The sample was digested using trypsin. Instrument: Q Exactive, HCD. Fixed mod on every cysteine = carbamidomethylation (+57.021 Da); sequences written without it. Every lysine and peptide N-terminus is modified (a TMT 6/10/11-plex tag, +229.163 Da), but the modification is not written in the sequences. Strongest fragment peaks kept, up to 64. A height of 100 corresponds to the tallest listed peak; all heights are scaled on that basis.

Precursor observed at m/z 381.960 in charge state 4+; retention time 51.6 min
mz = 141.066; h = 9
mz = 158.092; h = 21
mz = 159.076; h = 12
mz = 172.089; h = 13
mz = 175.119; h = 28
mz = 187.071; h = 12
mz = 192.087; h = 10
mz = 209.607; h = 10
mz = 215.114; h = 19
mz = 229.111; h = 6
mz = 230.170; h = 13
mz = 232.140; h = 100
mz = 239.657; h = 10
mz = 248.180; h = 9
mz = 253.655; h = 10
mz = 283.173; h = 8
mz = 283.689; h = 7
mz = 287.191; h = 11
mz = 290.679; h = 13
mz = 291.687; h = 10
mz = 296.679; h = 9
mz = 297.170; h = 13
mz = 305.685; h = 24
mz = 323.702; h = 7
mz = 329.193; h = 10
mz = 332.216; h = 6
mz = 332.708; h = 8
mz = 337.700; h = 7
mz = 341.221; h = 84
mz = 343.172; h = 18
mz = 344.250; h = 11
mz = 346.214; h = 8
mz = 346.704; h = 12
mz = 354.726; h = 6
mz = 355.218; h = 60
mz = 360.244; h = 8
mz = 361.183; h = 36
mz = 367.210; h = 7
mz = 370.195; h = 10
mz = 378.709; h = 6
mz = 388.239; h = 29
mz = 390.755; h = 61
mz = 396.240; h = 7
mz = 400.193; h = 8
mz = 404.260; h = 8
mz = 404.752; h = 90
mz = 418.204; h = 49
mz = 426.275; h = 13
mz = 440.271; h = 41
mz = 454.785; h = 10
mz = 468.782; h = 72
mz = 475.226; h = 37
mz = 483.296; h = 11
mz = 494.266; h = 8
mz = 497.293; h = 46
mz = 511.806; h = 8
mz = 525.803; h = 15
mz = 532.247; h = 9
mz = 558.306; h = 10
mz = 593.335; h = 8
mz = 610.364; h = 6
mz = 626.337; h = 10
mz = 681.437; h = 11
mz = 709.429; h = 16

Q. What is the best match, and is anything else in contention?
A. RHSVVAGGGGGEGR
ID confidence: confident

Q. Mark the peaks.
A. y1-NH3 (158.092), int. GE-CO (159.076), y3-H2O++ (172.089), y1 (175.119), int. GE (187.071), y4++ (209.607), y2-NH3 (215.114), y5-H2O++ (229.111), whole tag (230.170), y2 (232.140), b2-NH3++ (253.655), b3-H2O++ (296.679), b3-NH3++ (297.170), b3++ (305.685), y3-H2O (343.172), b4-H2O++ (346.214), b4-NH3++ (346.704), b4++ (355.218), y3 (361.183), b5-NH3++ (396.240), y4-H2O (400.193), b5++ (404.752), y4 (418.204), b6++ (440.271), b7++ (468.782), y5 (475.226), b8++ (497.293), b9++ (525.803), y6 (532.247), b3-NH3 (593.335), b3 (610.364), a4 (681.437), b4 (709.429)

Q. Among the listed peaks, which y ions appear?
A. y1, y2, y3, y4, y5 and y6.

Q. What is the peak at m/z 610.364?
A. The m/z 610.364 peak is b3, meaning the first 3 residues (RHS), charge 1+.

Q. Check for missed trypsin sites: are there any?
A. No cut occurred after R1, so the count is 1.

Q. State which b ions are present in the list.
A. b3, b4, b5, b6, b7, b8 and b9.